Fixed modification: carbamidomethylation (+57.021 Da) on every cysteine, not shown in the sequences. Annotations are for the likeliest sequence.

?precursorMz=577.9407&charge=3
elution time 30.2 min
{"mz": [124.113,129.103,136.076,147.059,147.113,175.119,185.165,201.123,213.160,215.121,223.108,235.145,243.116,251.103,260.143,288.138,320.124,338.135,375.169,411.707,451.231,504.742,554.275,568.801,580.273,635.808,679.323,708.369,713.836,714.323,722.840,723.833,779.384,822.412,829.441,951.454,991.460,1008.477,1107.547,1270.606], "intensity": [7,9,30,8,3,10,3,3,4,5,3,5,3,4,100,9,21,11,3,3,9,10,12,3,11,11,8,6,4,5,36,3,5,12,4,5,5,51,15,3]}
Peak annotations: 175.119 y1 +R, 451.231 y3 +FE, 580.273 y4 +E, 708.369 y5 +K, 822.412 y6 +N, 411.707 y6 2+, 951.454 y7 +E, 1008.477 y8 +G, 504.742 y8 2+, 1107.547 y9 +V, 554.275 y9 2+, 1270.606 y10 +Y, 635.808 y10 2+, 679.323 y11 2+ +S, 722.840 y12 2+ +S, 779.384 y13 2+ +I, 288.138 b2 +[Carbamyl]-MI, 375.169 b3 +S, 713.836 y12-H2O 2+, 714.323 y12-NH3 2+, 147.059 a1, 260.143 a2, 201.123 IS internal, 223.108 SY-CO internal, 251.103 SY internal, 320.124 SSY-H2O internal, 338.135 SSY internal, 136.076 immonium Y
Possible sequences:
  [Carbamyl]-MISSYVGENKEFER - strong, 85%
PTMs: carbamylation on the N-terminus
Formula: C74H114N20O26S
Calculated mass: 1730.7934 Da
Share of listed intensity explained: 89%

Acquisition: The biological material was derived from Burkholderia sp. H5.7(2011). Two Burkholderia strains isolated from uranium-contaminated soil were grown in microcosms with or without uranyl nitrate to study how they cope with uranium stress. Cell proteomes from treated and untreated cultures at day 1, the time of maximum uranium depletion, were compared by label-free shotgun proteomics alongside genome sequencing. Experimental condition: strain: SRS-46; genome: SAMN08567954; material: cells; treatment: untreated (no uranium); dose: 0 µM uranium; time: 1 day; medium: 4 M medium with 0.04% yeast extract. Proteolytic enzyme: trypsin. The instrument used was Q Exactive.